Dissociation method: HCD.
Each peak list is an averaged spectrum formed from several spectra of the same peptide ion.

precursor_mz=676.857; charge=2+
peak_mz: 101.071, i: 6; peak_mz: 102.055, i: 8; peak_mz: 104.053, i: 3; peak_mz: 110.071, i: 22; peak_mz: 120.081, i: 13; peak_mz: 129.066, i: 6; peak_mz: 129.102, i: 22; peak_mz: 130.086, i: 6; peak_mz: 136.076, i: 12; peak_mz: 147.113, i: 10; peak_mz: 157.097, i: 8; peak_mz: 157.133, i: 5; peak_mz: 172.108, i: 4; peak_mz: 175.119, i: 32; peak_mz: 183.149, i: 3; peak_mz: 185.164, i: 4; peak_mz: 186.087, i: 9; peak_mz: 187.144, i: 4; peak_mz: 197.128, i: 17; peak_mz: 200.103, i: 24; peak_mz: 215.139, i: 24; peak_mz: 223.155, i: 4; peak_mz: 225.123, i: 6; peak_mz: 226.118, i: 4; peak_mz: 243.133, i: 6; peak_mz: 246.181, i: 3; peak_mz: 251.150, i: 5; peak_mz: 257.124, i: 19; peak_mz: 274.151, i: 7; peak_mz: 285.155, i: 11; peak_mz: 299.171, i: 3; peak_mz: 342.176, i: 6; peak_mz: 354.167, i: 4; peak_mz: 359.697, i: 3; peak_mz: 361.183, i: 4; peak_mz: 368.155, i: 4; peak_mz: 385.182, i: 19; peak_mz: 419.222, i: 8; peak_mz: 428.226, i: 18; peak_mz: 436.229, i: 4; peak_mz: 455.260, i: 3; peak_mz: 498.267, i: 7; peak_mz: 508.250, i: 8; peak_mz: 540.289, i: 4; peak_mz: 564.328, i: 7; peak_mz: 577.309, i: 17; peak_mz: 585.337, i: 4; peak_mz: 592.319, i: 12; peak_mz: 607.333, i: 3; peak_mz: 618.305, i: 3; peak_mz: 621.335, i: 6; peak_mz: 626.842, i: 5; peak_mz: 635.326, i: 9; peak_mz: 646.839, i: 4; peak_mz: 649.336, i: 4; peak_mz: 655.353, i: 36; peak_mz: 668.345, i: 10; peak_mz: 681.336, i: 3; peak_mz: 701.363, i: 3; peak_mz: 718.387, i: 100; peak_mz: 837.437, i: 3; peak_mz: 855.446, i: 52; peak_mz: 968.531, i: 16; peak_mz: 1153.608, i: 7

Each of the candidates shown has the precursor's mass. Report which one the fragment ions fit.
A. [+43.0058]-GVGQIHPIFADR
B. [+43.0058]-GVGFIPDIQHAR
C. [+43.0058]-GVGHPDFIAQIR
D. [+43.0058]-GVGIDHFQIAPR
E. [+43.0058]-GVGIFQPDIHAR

It is A, [+43.0058]-GVGQIHPIFADR. Count the b and y ions that match: 17 for A, 6 for B, 6 for C, 7 for D and 6 for E.

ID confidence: 0.99
Peak identities:
| m/z | ion |
|---|---|
| 718.39 | y6 |
| 855.45 | y7 |
| 175.12 | y1 |
| 200.10 | b2 |
| 129.10 | int VG-CO |
| 110.07 | immonium H |
| 257.12 | b3 |
| 385.18 | b4 |
| 428.23 | y7 2+ |
| 577.31 | y10 2+ |
| 968.53 | y8 |
| 120.08 | immonium F |
| 285.16 | int VGQ |
| 668.35 | p-NH3 2+ |
| 635.33 | b6 |
| 186.09 | int GQ |
| 419.22 | y7-H2O 2+ |
| 508.25 | y4 |
| 157.10 | int VG |
| 498.27 | b5 |
| 1153.61 | y10 |
| 101.07 | immonium Q |
| 621.34 | y5 |
| 626.84 | y11 2+ |
| 251.15 | int IH |
| 172.11 | a2 |
| 368.16 | b4-NH3 |
| 361.18 | y3 |
| 223.16 | int IH-CO |
| 436.23 | int GQIH |
| 540.29 | y9-NH3 2+ |
| 837.44 | y7-H2O |
| 618.31 | b6-NH3 |
| 701.36 | y6-NH3 |
| 299.17 | int GQI |
| 359.70 | y6 2+ |
| 607.33 | a6 |